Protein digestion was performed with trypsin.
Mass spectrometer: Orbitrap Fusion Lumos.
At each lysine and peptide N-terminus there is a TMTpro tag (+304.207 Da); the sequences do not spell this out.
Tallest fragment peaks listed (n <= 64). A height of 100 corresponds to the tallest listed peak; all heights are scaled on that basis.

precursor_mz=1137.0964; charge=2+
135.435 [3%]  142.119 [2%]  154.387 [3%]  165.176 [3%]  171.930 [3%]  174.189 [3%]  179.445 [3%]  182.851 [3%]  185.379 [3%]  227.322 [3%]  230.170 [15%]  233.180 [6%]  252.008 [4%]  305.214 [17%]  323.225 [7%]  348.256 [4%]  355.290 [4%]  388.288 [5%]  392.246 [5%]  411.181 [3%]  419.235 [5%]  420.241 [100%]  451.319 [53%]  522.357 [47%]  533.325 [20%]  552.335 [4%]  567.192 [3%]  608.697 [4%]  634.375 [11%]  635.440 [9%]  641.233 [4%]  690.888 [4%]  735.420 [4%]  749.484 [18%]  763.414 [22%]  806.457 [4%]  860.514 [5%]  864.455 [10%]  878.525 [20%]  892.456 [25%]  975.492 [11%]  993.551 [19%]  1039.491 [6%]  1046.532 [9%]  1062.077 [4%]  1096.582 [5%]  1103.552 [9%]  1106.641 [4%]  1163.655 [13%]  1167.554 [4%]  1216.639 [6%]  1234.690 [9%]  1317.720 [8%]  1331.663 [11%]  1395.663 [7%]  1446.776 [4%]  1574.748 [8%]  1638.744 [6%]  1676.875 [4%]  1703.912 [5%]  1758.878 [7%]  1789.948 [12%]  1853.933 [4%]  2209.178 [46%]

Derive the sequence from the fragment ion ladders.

For precursor m/z 1137.0964 and charge 2+: neutral mass 2272.178 Da.

The y ions, taken from the C-terminus, build up from water plus a proton (19.018):
y1 451.319: +432.301 = K(+304.21)
y2 522.357: +71.038 = A
y3 635.440: +113.083 = L/I
y4 749.484: +114.044 = N
y5 878.525: +129.041 = E
y6 993.551: +115.026 = D
y7 1106.641: +113.090 = L/I
y8 1163.655: +57.014 = G
y9 1234.690: +71.035 = A
y 1853.933: +619.243 = unidentified residues
MH+ exceeds the last y ion by 419.25, corresponding to possibly D, after taking off the terminal +304.21

b ions, from the N-terminus, starting at a proton (1.007):
b1 420.241: +419.234 = possibly D, after taking off the terminal +304.21
b2 533.325: +113.084 = L/I
b3 634.375: +101.050 = T
b4 763.414: +129.039 = E
b5 892.456: +129.042 = E
b6 1039.491: +147.035 = M(+15.99)
b 1167.554: +128.063 = possibly Q, or A + G (order not shown)
b 1395.663: +228.109 = possibly D + L/I, or E + V, or M + P (order not shown)
b 1638.744: +243.081 = possibly D + Q, or E + N, or G + W (order not shown)
Between the last b ion and the whole peptide (MH+ - H2O): 616.43 = unidentified residues

Together the steps give (419.234 Da)LTEEM(ox)AGLDENLAK, with each open stretch written as its mass. L = Leu or Ile.

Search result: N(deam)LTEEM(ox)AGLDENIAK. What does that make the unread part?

The gap of 419.234 is (tmtpro)-N(deam), calculated 419.234.
Its calculated mass is 2272.175 Da, and the precursor gives 2272.178.

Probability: 99%
Fragment matches: 305.214 is tag ion, 392.246 is a1, 420.241 is b1, 451.319 is y1, 522.357 is y2, 533.325 is b2, 634.375 is b3, 635.440 is y3, 735.420 is a4, 749.484 is y4, 763.414 is b4, 860.514 is y5-H2O, 878.525 is y5, 892.456 is b5, 975.492 is b6-CH4SO, 993.551 is y6, 1039.491 is b6, 1046.532 is b7-CH4SO, 1103.552 is b8-CH4SO, 1106.641 is y7, 1163.655 is y8, 1167.554 is b8, 1216.639 is b9-CH4SO, 1234.690 is y9, 1331.663 is b10-CH4SO, 1395.663 is b10, 1446.776 is y11-CH4SO, 1574.748 is b12-CH4SO, 1638.744 is b12, 1758.878 is b14-CH4SO, 1789.948 is y14-CH4SO, 1853.933 is y14